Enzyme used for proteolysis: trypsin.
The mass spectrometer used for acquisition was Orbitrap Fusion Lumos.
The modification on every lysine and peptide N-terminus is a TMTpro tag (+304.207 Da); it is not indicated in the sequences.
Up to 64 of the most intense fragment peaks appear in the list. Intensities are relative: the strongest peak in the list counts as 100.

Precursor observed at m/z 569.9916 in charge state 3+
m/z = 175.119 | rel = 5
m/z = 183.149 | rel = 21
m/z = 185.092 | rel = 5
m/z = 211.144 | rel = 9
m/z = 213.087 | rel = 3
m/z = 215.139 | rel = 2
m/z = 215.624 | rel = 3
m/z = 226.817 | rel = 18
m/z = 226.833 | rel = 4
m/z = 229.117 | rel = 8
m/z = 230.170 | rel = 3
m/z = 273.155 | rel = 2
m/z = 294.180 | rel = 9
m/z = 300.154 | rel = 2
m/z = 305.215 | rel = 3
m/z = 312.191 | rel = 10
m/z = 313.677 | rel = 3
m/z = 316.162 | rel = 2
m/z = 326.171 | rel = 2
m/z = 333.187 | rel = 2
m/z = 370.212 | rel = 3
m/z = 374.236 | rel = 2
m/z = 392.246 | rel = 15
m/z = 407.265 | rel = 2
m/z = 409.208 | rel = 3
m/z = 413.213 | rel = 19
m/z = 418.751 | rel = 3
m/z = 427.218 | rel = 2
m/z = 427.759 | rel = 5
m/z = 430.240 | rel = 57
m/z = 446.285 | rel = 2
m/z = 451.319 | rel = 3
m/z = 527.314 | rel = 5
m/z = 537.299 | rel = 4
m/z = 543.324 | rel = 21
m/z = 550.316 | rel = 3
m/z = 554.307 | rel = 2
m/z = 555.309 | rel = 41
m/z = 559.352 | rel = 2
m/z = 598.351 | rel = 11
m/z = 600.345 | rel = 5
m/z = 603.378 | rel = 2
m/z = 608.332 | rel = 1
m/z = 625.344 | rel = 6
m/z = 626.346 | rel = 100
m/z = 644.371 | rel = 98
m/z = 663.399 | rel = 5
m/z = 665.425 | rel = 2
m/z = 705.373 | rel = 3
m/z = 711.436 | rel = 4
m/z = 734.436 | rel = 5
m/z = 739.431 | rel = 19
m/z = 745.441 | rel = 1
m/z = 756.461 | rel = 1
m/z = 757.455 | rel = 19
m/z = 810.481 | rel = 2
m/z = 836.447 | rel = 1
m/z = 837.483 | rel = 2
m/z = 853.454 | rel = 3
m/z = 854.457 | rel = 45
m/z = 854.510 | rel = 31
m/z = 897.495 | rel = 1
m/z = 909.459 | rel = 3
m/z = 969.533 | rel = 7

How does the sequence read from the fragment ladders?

Converting the precursor at m/z 569.9916 (3+) to neutral mass gives 1706.953 Da.

y series, reading in from the C-terminus, initial value water plus a proton (19.018):
y1 175.119: +156.101 = R
y3 333.187: +158.068 = possibly A + S, or G + T (order not shown)
y4 430.240: +97.053 = P
y5 543.324: +113.084 = L/I
y6 644.371: +101.047 = T
y7 757.455: +113.084 = L/I
y8 854.510: +97.055 = P
y9 969.533: +115.023 = D
Taking the last y ion from MH+ leaves 738.43 = a gap of unknown composition

From a start of one proton (1.007), the b ions read from the N-terminal end:
b1 392.246: +391.239 = S with the terminal +304.21
b2 555.309: +163.063 = Y
b3 626.346: +71.037 = A
b4 739.431: +113.085 = L/I
b5 854.457: +115.026 = D

Result: SYALDPLTLP[158.068 Da]R, incomplete where a mass is shown. Any L could be I.

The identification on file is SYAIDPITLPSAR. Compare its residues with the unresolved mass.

- SA: calculated 158.069, observed 158.068
Total: 1706.953 Da calculated, 1706.953 Da from the precursor.

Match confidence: firm, 99%
Matched peaks: 175.12 -> y1; 333.19 -> y3; 430.24 -> y4; 215.62 -> y4 2+; 543.32 -> y5; 644.37 -> y6; 757.46 -> y7; 854.51 -> y8; 427.76 -> y8 2+; 969.53 -> y9; 392.25 -> b1; 555.31 -> b2; 626.35 -> b3; 739.43 -> b4; 854.46 -> b5; 316.16 -> y3-NH3; 413.21 -> y4-NH3; 837.48 -> y8-NH3; 418.75 -> y8-H2O 2+; 537.30 -> b2-H2O; 608.33 -> b3-H2O; 836.45 -> b5-H2O; 527.31 -> a2; 598.35 -> a3; 711.44 -> a4; 183.15 -> internal PI-CO; 185.09 -> internal PS; 211.14 -> internal PI; 213.09 -> internal DP; 215.14 -> internal IT; 229.12 -> internal ID; 294.18 -> internal PIT-H2O; 300.15 -> internal AID; 312.19 -> internal PIT; 326.17 -> internal IDP; 427.22 -> internal DPIT; 305.22 -> cleaved tag